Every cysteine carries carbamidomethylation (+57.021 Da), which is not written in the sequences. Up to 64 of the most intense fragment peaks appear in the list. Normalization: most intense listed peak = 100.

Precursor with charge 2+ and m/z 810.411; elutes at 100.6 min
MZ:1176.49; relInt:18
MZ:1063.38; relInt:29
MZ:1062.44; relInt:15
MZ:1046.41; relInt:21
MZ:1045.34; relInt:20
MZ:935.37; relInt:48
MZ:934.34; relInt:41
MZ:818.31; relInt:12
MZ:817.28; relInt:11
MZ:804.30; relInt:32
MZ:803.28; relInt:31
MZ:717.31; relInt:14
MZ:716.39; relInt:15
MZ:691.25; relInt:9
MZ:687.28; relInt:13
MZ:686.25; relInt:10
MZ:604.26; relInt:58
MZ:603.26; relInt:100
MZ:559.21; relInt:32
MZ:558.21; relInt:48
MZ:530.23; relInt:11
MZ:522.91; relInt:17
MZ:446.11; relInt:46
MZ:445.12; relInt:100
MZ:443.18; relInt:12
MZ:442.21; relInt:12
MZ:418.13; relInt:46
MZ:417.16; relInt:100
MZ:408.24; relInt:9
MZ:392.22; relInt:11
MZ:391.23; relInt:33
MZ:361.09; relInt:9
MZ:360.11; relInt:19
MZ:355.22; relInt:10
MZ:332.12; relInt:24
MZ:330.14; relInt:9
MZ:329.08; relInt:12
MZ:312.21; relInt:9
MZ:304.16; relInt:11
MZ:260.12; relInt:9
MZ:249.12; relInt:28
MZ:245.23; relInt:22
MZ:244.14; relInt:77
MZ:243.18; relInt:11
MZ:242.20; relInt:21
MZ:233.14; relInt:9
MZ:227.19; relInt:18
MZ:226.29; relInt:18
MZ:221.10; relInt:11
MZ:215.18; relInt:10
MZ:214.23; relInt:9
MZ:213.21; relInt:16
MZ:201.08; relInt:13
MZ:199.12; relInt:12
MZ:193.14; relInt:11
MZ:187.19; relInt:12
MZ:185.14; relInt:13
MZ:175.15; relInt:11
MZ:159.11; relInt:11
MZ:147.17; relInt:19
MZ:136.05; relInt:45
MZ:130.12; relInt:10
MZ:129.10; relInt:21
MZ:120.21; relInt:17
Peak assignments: y_1+ +K at 147.17, y_2+ +P at 244.14, y_3+ +F at 391.23, y_5+ +PD at 603.26, y_6+ +L at 716.39, y_7+ +S at 803.28, y_8+ +M at 934.34, y_9+ +Q at 1062.44, b_3+ +[Gln->pyro-Glu]-QGY at 332.12, b_4+ +I at 445.12, b_5+ +L at 558.21, b_6+ +Q at 686.25, b_7+ +M at 817.28, y_1-H2O+ at 129.10, a_3+ at 304.16, a_4+ at 417.16, a_5+ at 530.23, immonium Y at 136.05, y_3+ isotope at 392.22
ID: [Gln->pyro-Glu]-QGYILQMSLPDFPK
Posterior probability: 0.99
Monoisotopic mass: 1618.8065 Da | Neutral mass: 1618.807 Da

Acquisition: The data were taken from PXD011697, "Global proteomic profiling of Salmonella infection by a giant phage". The sample originates from Salmonella phage SPN3US. Sample conditions: material: cells; medium: M9CA medium with glucose. The sample was digested using trypsin. What were the spectra measured on? Orbitrap Fusion Lumos. The fragment scans are low resolution (about ±0.5 m/z).